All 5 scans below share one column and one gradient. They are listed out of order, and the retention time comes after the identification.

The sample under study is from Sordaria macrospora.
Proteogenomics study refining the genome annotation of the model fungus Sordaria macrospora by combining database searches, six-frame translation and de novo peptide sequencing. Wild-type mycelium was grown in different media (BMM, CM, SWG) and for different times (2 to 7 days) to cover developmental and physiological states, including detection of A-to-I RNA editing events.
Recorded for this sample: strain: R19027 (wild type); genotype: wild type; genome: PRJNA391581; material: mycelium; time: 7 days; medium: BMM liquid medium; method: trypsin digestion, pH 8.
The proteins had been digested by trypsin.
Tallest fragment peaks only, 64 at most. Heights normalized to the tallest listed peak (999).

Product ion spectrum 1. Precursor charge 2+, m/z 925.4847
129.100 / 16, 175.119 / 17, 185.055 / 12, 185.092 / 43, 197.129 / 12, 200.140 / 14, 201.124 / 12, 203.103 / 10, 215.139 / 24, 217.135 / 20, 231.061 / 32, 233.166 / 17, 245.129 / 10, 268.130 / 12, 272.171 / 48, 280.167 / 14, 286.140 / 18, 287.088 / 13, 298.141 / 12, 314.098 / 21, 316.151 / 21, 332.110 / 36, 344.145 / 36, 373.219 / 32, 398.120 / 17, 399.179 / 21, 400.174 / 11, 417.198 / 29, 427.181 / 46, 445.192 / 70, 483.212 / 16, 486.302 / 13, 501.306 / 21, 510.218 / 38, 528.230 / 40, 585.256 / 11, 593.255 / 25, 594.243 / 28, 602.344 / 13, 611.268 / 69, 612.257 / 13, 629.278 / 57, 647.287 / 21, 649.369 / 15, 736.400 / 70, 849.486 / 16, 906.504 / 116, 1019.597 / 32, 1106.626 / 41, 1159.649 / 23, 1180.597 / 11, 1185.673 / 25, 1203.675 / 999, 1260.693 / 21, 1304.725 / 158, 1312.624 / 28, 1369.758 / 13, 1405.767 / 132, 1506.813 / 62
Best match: N(deam)DITTTPSLGISYLTPR, 98%
Interpreted peaks:
mz,ion
1203.675,y11
1304.725,y12
1405.767,y13
906.504,y8
445.192,b4
736.400,y6
1506.813,y14
629.278,b6-H2O
272.171,y2
427.181,b4-H2O
185.092,internal PS
1106.626,y10
528.230,b5-H2O
344.145,b3
231.061,b2
373.219,y3
1019.597,y9
417.198,a4
1185.673,y11-H2O
215.139,internal IT
647.287,b6
316.151,a3
286.140,internal TPS
175.119,y1
849.486,y7
649.369,y5
602.344,y11++
486.302,y4
197.129,internal IT-H2O
201.124,internal SL
268.130,internal TPS-H2O
203.103,internal TT
Eluted at 85.1 min

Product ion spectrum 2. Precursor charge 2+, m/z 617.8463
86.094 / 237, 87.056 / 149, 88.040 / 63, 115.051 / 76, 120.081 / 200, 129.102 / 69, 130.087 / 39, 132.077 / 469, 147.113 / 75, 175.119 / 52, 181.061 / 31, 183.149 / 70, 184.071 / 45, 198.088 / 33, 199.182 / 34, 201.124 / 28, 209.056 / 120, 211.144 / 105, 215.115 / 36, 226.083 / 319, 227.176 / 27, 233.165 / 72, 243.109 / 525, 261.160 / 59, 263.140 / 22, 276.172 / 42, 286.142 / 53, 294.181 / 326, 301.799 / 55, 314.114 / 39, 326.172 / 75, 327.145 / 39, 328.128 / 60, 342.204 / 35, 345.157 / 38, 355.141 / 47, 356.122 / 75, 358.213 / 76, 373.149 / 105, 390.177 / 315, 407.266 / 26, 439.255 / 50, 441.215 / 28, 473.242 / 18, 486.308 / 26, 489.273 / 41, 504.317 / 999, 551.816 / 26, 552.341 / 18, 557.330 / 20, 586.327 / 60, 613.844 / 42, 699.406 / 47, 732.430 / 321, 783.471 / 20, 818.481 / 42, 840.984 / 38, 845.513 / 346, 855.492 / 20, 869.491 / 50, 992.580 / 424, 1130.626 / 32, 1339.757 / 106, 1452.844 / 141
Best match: NQFILDPIFK, 99%
Interpreted peaks:
mz,ion
504.317,y4
243.109,b2
992.580,y8
845.513,y7
294.181,y2
732.430,y6
226.083,b2-NH3
390.177,b3
86.094,imm(L/I)
120.081,imm(F)
87.056,a1
373.149,b3-NH3
211.144,internal PI
358.213,internal PIF
326.172,internal LDP
147.113,y1
233.165,internal FI-CO
183.149,internal PI-CO
129.102,y1-H2O
88.040,imm(D)
261.160,internal FI
439.255,internal ILDP
276.172,y2-H2O
489.273,internal FILD
130.087,y1-NH3
215.115,a2
342.204,internal ILD
199.182,internal IL-CO
227.176,internal IL
486.308,y4-H2O
407.266,y3
551.816,y9-H2O++
473.242,internal DPIF
Eluted at 74.6 min

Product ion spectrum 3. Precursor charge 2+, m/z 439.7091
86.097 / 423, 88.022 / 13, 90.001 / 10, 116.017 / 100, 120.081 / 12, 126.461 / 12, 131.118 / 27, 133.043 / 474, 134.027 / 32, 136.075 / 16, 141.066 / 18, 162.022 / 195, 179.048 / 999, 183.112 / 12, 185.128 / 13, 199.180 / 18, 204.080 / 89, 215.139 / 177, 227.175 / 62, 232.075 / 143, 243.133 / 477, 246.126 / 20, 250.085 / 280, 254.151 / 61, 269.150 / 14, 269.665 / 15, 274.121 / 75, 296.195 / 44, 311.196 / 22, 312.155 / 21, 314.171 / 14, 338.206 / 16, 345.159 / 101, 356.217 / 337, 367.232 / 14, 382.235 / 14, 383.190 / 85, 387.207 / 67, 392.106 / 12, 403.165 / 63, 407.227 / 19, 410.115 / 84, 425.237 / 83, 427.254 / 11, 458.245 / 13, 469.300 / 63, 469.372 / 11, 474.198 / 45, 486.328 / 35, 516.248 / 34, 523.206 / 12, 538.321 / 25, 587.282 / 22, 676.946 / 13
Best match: IELLC(cam)AC(cam), 98%
Interpreted peaks:
mz,ion
179.048,y1
243.133,b2
133.043,imm(C(cam))
86.097,imm(L/I)
356.217,b3
250.085,y2
215.139,a2
232.075,y2-H2O
345.159,internal LC(cam)A
410.115,y3
274.121,internal LC(cam)
387.207,internal LLC(cam)
469.300,b4
227.175,internal LL
516.248,internal ELLC(cam)
246.126,internal LC(cam)-CO
199.180,internal LL-CO
338.206,b3-H2O
458.245,internal LLC(cam)A
392.106,y3-H2O
Eluted at 58.8 min

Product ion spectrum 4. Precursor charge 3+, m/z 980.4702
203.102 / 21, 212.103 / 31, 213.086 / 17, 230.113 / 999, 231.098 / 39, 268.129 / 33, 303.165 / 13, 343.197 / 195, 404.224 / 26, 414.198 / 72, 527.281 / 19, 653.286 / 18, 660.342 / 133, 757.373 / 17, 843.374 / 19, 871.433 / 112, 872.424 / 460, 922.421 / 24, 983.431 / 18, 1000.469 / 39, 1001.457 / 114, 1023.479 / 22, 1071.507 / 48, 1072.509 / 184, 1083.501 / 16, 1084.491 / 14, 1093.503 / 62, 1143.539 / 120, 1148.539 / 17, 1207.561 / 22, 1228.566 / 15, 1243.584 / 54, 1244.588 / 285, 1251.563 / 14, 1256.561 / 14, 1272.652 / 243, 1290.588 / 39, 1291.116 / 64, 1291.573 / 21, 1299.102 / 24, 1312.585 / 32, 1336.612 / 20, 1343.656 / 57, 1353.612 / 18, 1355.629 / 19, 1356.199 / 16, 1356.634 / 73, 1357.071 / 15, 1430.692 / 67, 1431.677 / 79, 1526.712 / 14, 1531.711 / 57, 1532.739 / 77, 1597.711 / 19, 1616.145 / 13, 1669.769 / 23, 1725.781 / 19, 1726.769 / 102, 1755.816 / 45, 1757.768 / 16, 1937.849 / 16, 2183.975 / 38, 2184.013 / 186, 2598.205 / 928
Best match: TQLPSTQPTTESHTSVTAAEPN(deam)QQTQR, 95%
Interpreted peaks:
mz,ion
230.113,b2
872.424,y7
1244.588,y11
343.197,b3
2184.013,y20
1072.509,y9
660.342,y5
1143.539,y10
1001.457,y8
414.198,internal PSTQ
1430.692,y13
1343.656,y12
1531.711,y14
1755.816,y16
1290.588,y24-NH3++
231.098,internal TE
212.103,b2-H2O
404.224,y3
1299.102,y24++
203.102,internal TT
527.281,b5
1355.629,y25++
653.286,internal PTTESH
213.086,b2-NH3
1083.501,y20-H2O++
Eluted at 29.9 min

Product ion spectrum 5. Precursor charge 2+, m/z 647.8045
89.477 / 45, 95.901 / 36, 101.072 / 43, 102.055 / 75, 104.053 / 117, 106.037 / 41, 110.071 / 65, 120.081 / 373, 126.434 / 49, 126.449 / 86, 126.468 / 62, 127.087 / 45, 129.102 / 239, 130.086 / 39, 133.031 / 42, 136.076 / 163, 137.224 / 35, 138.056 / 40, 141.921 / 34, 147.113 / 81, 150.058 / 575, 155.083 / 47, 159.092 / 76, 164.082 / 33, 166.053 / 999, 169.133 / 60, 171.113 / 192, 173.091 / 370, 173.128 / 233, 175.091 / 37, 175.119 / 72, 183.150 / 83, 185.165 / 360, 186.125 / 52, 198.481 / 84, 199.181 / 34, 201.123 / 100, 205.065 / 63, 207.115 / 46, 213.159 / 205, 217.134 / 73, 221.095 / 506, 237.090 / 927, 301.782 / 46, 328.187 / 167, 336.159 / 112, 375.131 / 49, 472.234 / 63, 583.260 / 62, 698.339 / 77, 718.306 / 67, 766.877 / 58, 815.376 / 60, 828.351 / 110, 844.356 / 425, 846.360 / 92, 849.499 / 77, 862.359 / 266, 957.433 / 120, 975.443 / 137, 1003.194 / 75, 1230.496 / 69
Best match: VLDM(ox)QDGSIVAM, 99%
Interpreted peaks:
mz,ion
150.058,y1
221.095,y2
844.356,b8-H2O
185.165,a2
862.359,b8
213.159,b2
328.187,b3
975.443,b9
957.433,b9-H2O
104.053,imm(M)
718.306,b6
101.072,imm(Q)
Eluted at 72.7 min